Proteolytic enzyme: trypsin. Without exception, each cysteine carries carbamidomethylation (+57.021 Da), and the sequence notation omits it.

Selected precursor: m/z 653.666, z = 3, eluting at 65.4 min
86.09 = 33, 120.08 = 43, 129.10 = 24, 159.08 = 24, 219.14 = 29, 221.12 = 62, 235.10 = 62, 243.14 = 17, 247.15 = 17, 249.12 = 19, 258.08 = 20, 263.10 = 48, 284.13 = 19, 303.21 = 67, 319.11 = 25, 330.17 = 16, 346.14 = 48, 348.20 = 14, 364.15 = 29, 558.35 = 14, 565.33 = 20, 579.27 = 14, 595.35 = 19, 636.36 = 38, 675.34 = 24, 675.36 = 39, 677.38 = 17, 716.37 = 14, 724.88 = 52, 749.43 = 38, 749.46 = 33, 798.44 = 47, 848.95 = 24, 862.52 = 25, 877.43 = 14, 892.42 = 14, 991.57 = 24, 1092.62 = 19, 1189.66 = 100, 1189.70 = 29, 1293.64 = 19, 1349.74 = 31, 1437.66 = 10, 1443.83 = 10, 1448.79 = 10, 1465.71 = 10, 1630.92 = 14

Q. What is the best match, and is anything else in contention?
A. DFTFVCPTEIIAFDKR [firm]

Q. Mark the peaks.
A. 1189.66 = y10; 303.21 = y2; 724.88 = y12²⁺; 263.10 = b2; 346.14 = b3-H2O; 636.36 = y5; 749.43 = y6; 364.15 = b3; 862.52 = y7; 675.34 = y11²⁺; 848.95 = y14²⁺; 991.57 = y8; 595.35 = y10²⁺; 1092.62 = y9; 348.20 = int. TFV; 716.37 = y12-NH3²⁺; 1448.79 = y12

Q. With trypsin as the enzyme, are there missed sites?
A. 1 missed, following K15.

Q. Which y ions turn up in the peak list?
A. y2, y5, y6, y7, y8, y9, y10, y11, y12 and y14.

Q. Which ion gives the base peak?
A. At m/z 1189.66: y10, corresponding to the last 10 residues (PTEIIAFDKR), charge 1+.